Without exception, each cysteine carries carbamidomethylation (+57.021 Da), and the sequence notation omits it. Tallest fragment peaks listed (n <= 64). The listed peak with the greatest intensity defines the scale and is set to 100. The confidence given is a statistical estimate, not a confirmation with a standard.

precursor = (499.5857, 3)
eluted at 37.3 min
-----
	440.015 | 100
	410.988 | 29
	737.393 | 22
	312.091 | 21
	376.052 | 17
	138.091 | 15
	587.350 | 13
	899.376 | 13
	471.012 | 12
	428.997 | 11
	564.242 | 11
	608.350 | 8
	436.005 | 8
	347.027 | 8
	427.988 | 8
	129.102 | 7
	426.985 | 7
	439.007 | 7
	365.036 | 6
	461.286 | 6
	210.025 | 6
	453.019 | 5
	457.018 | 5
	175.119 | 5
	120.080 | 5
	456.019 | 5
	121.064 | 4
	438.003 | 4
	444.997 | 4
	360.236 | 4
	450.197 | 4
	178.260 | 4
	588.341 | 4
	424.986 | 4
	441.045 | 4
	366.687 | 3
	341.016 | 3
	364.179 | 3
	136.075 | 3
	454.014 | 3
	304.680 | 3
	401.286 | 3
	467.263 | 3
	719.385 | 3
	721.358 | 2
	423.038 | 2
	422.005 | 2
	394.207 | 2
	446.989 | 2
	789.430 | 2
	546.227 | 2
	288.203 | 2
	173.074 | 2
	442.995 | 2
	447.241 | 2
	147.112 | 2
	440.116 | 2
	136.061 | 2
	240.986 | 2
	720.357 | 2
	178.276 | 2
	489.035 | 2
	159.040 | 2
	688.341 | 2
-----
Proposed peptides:
- (+43.01)-DYKNPVEFTGKR: very likely, 85%
PTMs: carbamylation on the N-terminus
Calculated monoisotopic mass: 1495.7419 Da
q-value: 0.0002
Protein match: Flavin-containing monooxygenase 5 (Fmo5, P97872)
Position in protein: 176-187
Assigned peaks: 120.08 = imm F, 136.08 = imm Y, 159.04 = b1, 175.12 = y1, 304.68 = y5++, 360.24 = y3, 450.20 = b3, 461.29 = y4, 467.26 = y8++, 546.23 = b4-H2O, 564.24 = b4, 608.35 = y5, 719.39 = y6-H2O, 720.36 = y6-NH3, 737.39 = y6

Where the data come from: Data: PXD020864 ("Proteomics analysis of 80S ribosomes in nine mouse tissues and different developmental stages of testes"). The biological source of the sample is Mus musculus. Recorded for this sample: material: liver; time: adult; extract: 80S ribosome (monosome) proteins. Digestion was done with trypsin. Instrument used: Orbitrap Fusion Lumos. Fragmentation used: HCD.